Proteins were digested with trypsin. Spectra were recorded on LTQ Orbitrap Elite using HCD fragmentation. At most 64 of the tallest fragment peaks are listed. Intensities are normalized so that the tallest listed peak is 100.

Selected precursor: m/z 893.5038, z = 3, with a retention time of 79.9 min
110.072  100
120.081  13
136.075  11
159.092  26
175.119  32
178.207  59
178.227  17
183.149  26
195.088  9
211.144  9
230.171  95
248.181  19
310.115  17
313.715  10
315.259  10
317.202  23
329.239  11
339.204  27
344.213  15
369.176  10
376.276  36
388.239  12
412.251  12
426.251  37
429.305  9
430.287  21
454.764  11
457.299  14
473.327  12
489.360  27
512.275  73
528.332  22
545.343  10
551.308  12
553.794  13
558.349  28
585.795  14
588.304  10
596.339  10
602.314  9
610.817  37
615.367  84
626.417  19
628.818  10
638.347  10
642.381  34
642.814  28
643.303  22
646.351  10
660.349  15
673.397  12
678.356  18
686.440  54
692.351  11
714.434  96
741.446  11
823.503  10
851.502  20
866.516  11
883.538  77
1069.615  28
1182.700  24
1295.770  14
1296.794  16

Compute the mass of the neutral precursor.
Take the m/z, subtract 1.00728, multiply what remains by 3, and you get 2677.490 Da.

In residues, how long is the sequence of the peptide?
Number of residues: 22.

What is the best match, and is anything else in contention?
(+229.16)-SLQGVHGDM(+15.99)NVILWPIQSGILR
Confidence: highly likely
Competing matches: -

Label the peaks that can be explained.
175.119 -> y1, 545.343 -> y5, 673.397 -> y6, 883.538 -> y8, 1069.615 -> y9, 1182.700 -> y10, 1295.770 -> y11, 317.202 -> b1, 430.287 -> b2, 558.349 -> b3, 615.367 -> b4, 714.434 -> b5, 851.502 -> b6, 426.251 -> b6++, 454.764 -> b7++, 512.275 -> b8++, 585.795 -> b9++, 642.814 -> b10++, 692.351 -> b11++, 866.516 -> y8-NH3, 686.440 -> a5, 823.503 -> a6, 183.149 -> internal-PI-CO, 195.088 -> internal-HG, 211.144 -> internal-PI, 310.115 -> internal-HGD, 339.204 -> internal-PIQ, 596.339 -> internal-PIQSGI, 110.072 -> Imm-H, 159.092 -> Imm-W, 230.171 -> intact tag